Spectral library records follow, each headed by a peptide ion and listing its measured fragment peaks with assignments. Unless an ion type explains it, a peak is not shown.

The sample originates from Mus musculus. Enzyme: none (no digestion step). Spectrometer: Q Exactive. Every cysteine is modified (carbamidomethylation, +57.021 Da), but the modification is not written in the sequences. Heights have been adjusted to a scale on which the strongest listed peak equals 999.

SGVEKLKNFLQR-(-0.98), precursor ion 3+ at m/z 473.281
101.070 -> 36 = imm. Q, 102.056 -> 84 = imm. E, 117.066 -> 140 = a2, 120.081 -> 456 = imm. F, 129.102 -> 999 = internal-GV-CO, 145.061 -> 183 = b2
157.097 -> 51 = internal-GV, 201.123 -> 63 = internal-VE-CO, 226.119 -> 58 = b3-H2O, 229.118 -> 43 = internal-VE, 240.134 -> 221 = internal-EK-H2O, 242.186 -> 68 = internal-KL
244.129 -> 103 = b3, 258.144 -> 59 = internal-EK, 302.194 -> 217 = y2, 353.218 -> 45 = internal-EKL-H2O, 371.229 -> 123 = internal-EKL, 373.173 -> 47 = b4
415.278 -> 387 = y3, 470.298 -> 43 = internal-VEKL, 562.347 -> 458 = y4, 596.344 -> 72 = b6-H2O, 614.355 -> 103 = b6, 659.364 -> 64 = y5-NH3
676.389 -> 482 = y5, 787.463 -> 42 = y6-NH3, 804.484 -> 365 = y6, 856.488 -> 83 = b8, 900.547 -> 45 = y7-NH3, 917.568 -> 258 = y7
1028.642 -> 86 = y8-NH3, 1045.656 -> 343 = y8, 1156.696 -> 408 = y9-H2O, 1174.705 -> 630 = y9, 1256.751 -> 108 = y10-NH3, 1273.776 -> 415 = y10
1330.797 -> 605 = y11, 1417.828 -> 592 = precursor
Confidence in the match: 99%

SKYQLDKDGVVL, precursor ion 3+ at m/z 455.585
132.102 -> 999 = y1, 136.076 -> 597 = imm. Y, 181.097 -> 67 = b3-H2O++, 199.108 -> 58 = b2-NH3, 216.134 -> 280 = b2, 231.170 -> 134 = y2
272.124 -> 63 = internal-DGV, 361.186 -> 68 = b3-H2O, 379.197 -> 91 = b3, 400.220 -> 92 = internal-KDGV, 490.230 -> 81 = b4-NH3, 507.253 -> 70 = b4
620.340 -> 91 = b5, 735.362 -> 71 = b6, 863.461 -> 74 = b7, 1035.510 -> 103 = b9, 1106.583 -> 518 = a10, 1134.574 -> 211 = b10
Confidence in the match: 99%

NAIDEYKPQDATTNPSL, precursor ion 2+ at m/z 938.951
102.055 -> 41 = imm. E, 136.075 -> 65 = imm. Y, 186.087 -> 200 = b2, 203.101 -> 28 = internal-TT, 212.102 -> 59 = internal-NP, 216.097 -> 31 = internal-TN
219.133 -> 133 = y2, 226.117 -> 63 = internal-PQ, 229.117 -> 39 = internal-ID, 245.076 -> 44 = internal-DE, 281.123 -> 50 = internal-NPS-H2O, 282.144 -> 34 = b3-NH3
292.164 -> 30 = internal-YK, 298.175 -> 56 = y3-H2O, 299.135 -> 34 = internal-NPS, 299.170 -> 241 = b3, 316.185 -> 999 = y3, 341.144 -> 40 = internal-PQD
414.196 -> 54 = b4, 430.226 -> 102 = y4, 513.229 -> 31 = internal-PQDAT, 543.239 -> 81 = b5, 689.276 -> 34 = b6-NH3, 706.303 -> 106 = b6
834.396 -> 39 = b7, 1043.496 -> 82 = y10, 1171.589 -> 35 = y11, 1174.542 -> 34 = b10, 1245.557 -> 52 = b11, 1429.638 -> 50 = b13-H2O
1543.692 -> 38 = b14-H2O, 1561.701 -> 257 = b14, 1578.718 -> 33 = y14
Confidence in the match: 99%

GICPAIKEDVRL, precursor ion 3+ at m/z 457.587
102.055 -> 42 = imm. E, 132.102 -> 40 = y1, 133.043 -> 404 = imm. C(cam), 141.102 -> 91 = internal-PA-CO, 143.118 -> 999 = a2, 169.097 -> 213 = internal-PA
171.113 -> 166 = b2, 230.095 -> 30 = internal-CP-CO, 242.185 -> 32 = internal-IK, 258.090 -> 47 = internal-CP, 274.120 -> 53 = internal-IC, 282.181 -> 55 = internal-PAI
329.127 -> 304 = internal-CPA, 331.144 -> 42 = b3, 373.171 -> 27 = internal-KED, 387.271 -> 700 = y3, 442.211 -> 63 = internal-ICPA, 502.298 -> 86 = y4
631.340 -> 235 = y5, 654.343 -> 101 = internal-PAIKED, 742.406 -> 51 = y6-NH3, 759.434 -> 559 = y6, 872.519 -> 280 = y7, 943.551 -> 330 = y8
1040.601 -> 633 = y9, 1182.618 -> 325 = y10-H2O, 1200.638 -> 614 = y10
Confidence in the match: 99%